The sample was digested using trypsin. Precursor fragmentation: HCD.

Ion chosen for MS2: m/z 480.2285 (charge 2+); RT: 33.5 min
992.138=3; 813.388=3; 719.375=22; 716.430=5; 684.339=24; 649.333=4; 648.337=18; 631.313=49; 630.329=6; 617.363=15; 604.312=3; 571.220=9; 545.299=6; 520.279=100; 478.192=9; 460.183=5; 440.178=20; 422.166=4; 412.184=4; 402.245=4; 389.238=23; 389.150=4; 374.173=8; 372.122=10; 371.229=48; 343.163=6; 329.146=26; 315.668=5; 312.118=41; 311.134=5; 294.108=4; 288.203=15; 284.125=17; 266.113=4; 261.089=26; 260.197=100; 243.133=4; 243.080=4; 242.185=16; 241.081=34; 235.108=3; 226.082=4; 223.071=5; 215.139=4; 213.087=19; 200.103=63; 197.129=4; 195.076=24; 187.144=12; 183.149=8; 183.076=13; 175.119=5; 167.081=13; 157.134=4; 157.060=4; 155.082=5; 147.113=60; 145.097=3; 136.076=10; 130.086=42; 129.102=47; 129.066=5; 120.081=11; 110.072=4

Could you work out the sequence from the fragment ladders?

Neutral mass 958.442 Da (precursor m/z 480.2285, 2+).

y ladder, starting at 19.018 for water plus a proton, read from the C-terminus:
y1 147.113: +128.095 = K
y2 260.197: +113.084 = L/I
y3 389.238: +129.041 = E
y4 520.279: +131.041 = M
y5 648.337: +128.058 = Q
y6 719.375: +71.038 = A
Last y ion to whole peptide (MH+): 240.07 = an unread stretch

b ions: N-terminus first, starting mass one proton (1.007):
b ion 241.081: +240.074 = an unread stretch
b ion 312.118: +71.037 = A
b ion 440.178: +128.060 = Q
b ion 571.220: +131.042 = M
Last b -> MH+ - H2O (whole peptide): 370.22 = an unread stretch

So far the sequence reads [240.074 Da]AQMELK, with masses in place of the unread parts. L is written for L/I.

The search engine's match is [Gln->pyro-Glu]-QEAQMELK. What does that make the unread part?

[Gln->pyro-Glu]-QE accounts for the 240.074 gap (calc. 240.075).
The whole peptide comes to 958.443 Da, against 958.442 measured.

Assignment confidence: 0.99
Labelled peaks: 147.113 -> y1 +K, 260.197 -> y2 +L, 389.238 -> y3 +E, 520.279 -> y4 +M, 648.337 -> y5 +Q, 719.375 -> y6 +A, 241.081 -> b2 +[Gln->pyro-Glu]-QE, 312.118 -> b3 +A, 440.178 -> b4 +Q, 571.220 -> b5 +M, 129.102 -> y1-H2O, 130.086 -> y1-NH3, 242.185 -> y2-H2O, 371.229 -> y3-H2O, 630.329 -> y5-H2O, 631.313 -> y5-NH3, 315.668 -> y5-H2O++, 223.071 -> b2-H2O, 294.108 -> b3-H2O, 422.166 -> b4-H2O, 213.087 -> a2, 284.125 -> a3, 412.184 -> a4, 200.103 -> AQ internal, 215.139 -> EL-CO internal, 243.080 -> ME-H2O internal, 243.133 -> EL internal, 261.089 -> ME internal, 311.134 -> EAQ-H2O internal, 329.146 -> EAQ internal, 374.173 -> MEL internal, 389.150 -> QME internal, 460.183 -> EAQM internal